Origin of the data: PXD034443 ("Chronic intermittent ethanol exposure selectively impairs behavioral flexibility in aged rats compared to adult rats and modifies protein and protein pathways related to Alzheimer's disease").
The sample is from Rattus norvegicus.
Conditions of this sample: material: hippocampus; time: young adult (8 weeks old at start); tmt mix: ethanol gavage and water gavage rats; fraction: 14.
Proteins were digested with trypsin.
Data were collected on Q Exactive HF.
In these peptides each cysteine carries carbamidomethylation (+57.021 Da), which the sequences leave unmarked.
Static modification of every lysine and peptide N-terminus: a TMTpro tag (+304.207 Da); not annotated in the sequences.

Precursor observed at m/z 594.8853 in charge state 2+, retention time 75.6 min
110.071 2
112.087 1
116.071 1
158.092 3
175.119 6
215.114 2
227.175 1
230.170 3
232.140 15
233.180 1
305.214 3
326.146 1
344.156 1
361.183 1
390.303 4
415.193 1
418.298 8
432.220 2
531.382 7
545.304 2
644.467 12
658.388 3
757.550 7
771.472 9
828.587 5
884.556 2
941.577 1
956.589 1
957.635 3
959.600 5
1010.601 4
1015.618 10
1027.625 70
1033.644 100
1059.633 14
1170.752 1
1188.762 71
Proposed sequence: IILLAEGR
Confidence: 99%
PTMs: only the fixed ones
Chemical formula: C48[13C]7H98N12[15N]2O14
Protein: Adenosylhomocysteinase (Ahcy, P10760)
Residues: 336-343
Measured neutral mass: 1187.756 Da
Residues whose order the peaks leave open: none
Peak labels:
110.071 2 ?
112.087 1 imm R-NH3
116.071 1 ?
158.092 3 y(1)-NH3+
175.119 6 y(1)+
215.114 2 y(2)-NH3+
227.175 1 ?
230.170 3 ?
232.140 15 y(2)+
233.180 1 ?
305.214 3 intact tag
326.146 1 ?
344.156 1 y(3)-NH3+
361.183 1 y(3)+
390.303 4 a(1)+
415.193 1 y(4)-NH3+
418.298 8 b(1)+
432.220 2 y(4)+
531.382 7 b(2)+
545.304 2 y(5)+
644.467 12 b(3)+
658.388 3 y(6)+
757.550 7 b(4)+
771.472 9 y(7)+
828.587 5 b(5)+
884.556 2 ?
941.577 1 ?
956.589 1 ?
957.635 3 b(6)+
959.600 5 ?
1010.601 4 ?
1015.618 10 ?
1027.625 70 ?
1033.644 100 ?
1059.633 14 ?
1170.752 1 ?
1188.762 71 parent+